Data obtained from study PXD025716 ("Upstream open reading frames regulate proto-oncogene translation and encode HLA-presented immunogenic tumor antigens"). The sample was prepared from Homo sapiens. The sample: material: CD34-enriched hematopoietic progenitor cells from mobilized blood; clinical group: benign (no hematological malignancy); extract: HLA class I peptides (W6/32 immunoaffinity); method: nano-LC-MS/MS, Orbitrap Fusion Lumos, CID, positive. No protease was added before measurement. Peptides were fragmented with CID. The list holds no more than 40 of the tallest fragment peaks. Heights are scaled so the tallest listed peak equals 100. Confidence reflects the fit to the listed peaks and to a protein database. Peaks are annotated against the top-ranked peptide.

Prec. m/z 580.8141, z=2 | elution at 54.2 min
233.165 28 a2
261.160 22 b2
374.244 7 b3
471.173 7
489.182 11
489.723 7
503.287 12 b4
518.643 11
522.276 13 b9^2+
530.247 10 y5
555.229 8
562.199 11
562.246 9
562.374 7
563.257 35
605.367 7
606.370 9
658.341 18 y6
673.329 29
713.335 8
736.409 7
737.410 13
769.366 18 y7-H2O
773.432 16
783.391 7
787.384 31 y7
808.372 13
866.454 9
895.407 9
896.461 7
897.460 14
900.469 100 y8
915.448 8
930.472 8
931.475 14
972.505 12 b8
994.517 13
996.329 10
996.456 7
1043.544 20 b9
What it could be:
- FLLEKPDEAV, probability 99%
Molecular formula: C54H85N11O17 | Theoretical neutral mass: 1159.6125 Da | Mass error: +1.0 ppm | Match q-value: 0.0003 | Species: Homo sapiens | Neutral mass: 1159.614 Da